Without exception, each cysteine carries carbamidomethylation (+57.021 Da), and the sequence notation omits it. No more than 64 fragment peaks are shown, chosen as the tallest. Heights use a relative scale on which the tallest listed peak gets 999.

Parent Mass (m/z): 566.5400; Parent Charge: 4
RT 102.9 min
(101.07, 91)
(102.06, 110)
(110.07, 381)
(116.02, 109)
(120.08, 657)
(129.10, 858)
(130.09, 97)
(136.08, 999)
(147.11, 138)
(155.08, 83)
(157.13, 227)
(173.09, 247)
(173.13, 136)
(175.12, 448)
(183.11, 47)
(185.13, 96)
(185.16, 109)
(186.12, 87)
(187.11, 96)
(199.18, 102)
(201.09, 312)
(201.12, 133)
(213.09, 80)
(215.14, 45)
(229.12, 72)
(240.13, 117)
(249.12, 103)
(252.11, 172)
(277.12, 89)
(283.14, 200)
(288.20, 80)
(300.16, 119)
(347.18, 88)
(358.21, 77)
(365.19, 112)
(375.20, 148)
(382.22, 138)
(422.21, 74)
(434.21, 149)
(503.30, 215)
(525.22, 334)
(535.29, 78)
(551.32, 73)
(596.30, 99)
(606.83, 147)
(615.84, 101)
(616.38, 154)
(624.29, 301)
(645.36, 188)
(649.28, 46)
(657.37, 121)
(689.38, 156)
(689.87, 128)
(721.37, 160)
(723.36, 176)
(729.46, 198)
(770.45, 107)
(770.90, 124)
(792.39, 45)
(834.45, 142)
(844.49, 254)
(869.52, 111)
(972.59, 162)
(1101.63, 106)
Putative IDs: {"HNLCVVYFEEKDLLKAER": 0.90}
Mods: only the fixed ones
Formula: C101H159N27O30S
Theoretical neutral mass: 2262.1467 Da
Explained intensity: 60%
Cleavages seen: 15 of 17
Source protein: Protein O-mannosyl-transferase TMTC3 (TMTC3, Q6ZXV5)
Fragment ions:
(101.07, 91) <?>
(102.06, 110) <imm. E>
(110.07, 381) <imm. H>
(116.02, 109) <?>
(120.08, 657) <imm. F>
(129.10, 858) <?>
(130.09, 97) <?>
(136.08, 999) <imm. Y>
(147.11, 138) <?>
(155.08, 83) <?>
(157.13, 227) <?>
(173.09, 247) <int(AE-CO)>
(173.13, 136) <?>
(175.12, 448) <y1+>
(183.11, 47) <?>
(185.13, 96) <?>
(185.16, 109) <?>
(186.12, 87) <?>
(187.11, 96) <?>
(199.18, 102) <?>
(201.09, 312) <int(AE)>
(201.12, 133) <int(DL-CO)>
(213.09, 80) <?>
(215.14, 45) <?>
(229.12, 72) <int(DL)>
(240.13, 117) <?>
(249.12, 103) <int(FE-CO)>
(252.11, 172) <b2+>
(277.12, 89) <int(FE)>
(283.14, 200) <?>
(288.20, 80) <?>
(300.16, 119) <?>
(347.18, 88) <b3-H2O+>
(358.21, 77) <?>
(365.19, 112) <b3+>
(375.20, 148) <y3+>
(382.22, 138) <?>
(422.21, 74) <?>
(434.21, 149) <?>
(503.30, 215) <y4+>
(525.22, 334) <b4+>
(535.29, 78) <?>
(551.32, 73) <y9++>
(596.30, 99) <a5+>
(606.83, 147) <y10-H2O++>
(615.84, 101) <y10++>
(616.38, 154) <y5+>
(624.29, 301) <b5+>
(645.36, 188) <?>
(649.28, 46) <?>
(657.37, 121) <?>
(689.38, 156) <y11++>
(689.87, 128) <?>
(721.37, 160) <?>
(723.36, 176) <b6+>
(729.46, 198) <y6+>
(770.45, 107) <?>
(770.90, 124) <y12++>
(792.39, 45) <?>
(834.45, 142) <?>
(844.49, 254) <y7+>
(869.52, 111) <?>
(972.59, 162) <y8+>
(1101.63, 106) <y9+>

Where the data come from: Sample organism: Homo sapiens. enzyme=trypsin. Fragmentation method: HCD.